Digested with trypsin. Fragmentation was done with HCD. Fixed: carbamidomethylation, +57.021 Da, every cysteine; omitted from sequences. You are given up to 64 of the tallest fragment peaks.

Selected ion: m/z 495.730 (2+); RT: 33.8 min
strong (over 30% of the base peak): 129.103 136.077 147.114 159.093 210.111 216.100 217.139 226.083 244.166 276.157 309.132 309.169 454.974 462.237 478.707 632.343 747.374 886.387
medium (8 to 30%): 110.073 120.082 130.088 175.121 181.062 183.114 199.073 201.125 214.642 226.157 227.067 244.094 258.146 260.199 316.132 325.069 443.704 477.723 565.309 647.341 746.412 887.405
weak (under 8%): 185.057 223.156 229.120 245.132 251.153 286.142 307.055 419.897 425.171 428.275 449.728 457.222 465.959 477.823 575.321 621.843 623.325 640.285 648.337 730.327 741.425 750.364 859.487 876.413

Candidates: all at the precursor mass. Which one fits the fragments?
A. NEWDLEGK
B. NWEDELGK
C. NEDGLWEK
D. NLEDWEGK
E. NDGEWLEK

C

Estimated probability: 99%
Identified fragments:
y(1)	147.114
y(2)	276.157
y(3)	462.237
y(4)	575.321
y(5)	632.343
y(6)	747.374
y(7)	876.413
b(2)	244.094
y(1)-H2O	129.103
y(1)-NH3	130.088
y(2)-H2O	258.146
b(2)-H2O	226.083
b(2)-NH3	227.067
a(2)	216.100
int(DGL)	286.142
immonium W	159.093